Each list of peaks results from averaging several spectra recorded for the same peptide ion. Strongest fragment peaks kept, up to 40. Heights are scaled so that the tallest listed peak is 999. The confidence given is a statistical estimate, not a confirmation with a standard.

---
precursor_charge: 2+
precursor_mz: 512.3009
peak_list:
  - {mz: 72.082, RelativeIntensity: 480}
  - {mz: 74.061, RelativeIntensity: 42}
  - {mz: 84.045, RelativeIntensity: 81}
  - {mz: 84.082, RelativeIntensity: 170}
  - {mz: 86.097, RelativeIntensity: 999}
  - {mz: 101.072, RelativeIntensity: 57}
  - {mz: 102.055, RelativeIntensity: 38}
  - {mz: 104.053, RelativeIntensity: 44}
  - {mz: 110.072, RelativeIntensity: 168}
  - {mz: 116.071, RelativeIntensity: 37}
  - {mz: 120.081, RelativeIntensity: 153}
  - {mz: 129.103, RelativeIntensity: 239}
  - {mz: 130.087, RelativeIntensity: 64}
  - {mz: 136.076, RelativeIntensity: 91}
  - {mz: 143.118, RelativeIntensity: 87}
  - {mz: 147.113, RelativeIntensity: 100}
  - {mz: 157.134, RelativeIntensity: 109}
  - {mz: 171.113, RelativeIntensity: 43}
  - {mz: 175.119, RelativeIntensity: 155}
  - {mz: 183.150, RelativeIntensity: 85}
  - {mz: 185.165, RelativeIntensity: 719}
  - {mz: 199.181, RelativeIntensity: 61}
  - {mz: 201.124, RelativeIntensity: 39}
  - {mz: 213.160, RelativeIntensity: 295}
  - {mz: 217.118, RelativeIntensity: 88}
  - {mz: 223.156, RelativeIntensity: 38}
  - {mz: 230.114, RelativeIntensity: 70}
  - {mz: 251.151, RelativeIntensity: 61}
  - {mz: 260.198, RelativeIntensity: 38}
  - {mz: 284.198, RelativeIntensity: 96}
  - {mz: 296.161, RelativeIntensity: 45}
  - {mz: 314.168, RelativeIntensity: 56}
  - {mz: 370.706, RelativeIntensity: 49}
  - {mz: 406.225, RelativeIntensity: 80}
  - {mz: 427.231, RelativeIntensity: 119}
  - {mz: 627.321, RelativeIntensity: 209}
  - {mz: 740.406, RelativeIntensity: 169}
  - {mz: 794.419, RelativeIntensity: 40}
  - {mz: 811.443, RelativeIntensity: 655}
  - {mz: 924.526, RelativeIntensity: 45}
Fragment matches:
72.082 imm V
86.097 imm L/I
110.072 imm H
175.119 y_1
185.165 a_2
213.160 b_2
223.156 internal HI-28
251.151 internal HI
284.198 b_3
314.168 y_5^2+
370.706 y_6^2+
406.225 y_7^2+
627.321 y_5
740.406 y_6
794.419 y_7-17
811.443 y_7
924.526 y_8
Candidate: VIALDSHIR (prob. 99%)
Mods: none; Molecular formula: C45H78N14O13; Cleavages seen: 5 of 8; Source protein: Deferrochelatase (efeB, P31545); Position in protein: 323-331; Species: Escherichia coli; Order taken from the database: D5-I8

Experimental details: organism=Escherichia coli. The experiment used HCD for fragmentation.